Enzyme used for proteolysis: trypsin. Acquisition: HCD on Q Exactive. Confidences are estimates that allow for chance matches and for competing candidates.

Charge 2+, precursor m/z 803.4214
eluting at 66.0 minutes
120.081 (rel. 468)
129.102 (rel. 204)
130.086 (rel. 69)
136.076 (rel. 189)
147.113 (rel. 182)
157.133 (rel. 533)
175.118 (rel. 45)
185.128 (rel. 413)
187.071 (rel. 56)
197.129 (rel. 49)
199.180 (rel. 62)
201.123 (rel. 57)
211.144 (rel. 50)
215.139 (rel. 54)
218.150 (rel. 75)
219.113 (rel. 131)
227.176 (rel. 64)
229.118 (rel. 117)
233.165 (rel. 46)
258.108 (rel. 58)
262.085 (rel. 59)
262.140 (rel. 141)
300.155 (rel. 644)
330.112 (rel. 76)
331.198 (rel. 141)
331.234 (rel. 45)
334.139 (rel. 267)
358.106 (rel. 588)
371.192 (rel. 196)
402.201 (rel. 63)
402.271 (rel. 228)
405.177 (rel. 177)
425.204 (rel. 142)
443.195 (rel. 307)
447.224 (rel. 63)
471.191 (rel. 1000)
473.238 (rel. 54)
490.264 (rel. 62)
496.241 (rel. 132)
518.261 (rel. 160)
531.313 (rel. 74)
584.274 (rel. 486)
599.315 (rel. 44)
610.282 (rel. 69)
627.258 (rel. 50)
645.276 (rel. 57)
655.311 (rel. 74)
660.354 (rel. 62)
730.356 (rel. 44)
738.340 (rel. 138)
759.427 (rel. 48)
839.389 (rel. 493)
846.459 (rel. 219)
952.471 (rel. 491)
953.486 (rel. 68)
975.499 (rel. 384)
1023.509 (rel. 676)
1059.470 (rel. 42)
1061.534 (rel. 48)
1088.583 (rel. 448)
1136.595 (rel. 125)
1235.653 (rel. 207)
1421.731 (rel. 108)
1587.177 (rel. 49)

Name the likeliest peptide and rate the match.
ALN(+0.98)AFIESVEEALAK (confidence 99%)

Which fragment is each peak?
immonium F	120.08
y1-H2O	129.10
y1-NH3	130.09
y1	147.11
a2	157.13
b2	185.13
y2-NH3	201.12
y2	218.15
b3	300.16
y3	331.23
int N(+0.98)AF	334.14
b4	371.19
y4	402.27
int LN(+0.98)AF	447.22
a5	490.26
b5	518.26
y5	531.31
y6	660.35
y7	759.43
y8	846.46
y9	975.50
y10	1088.58
y11	1235.65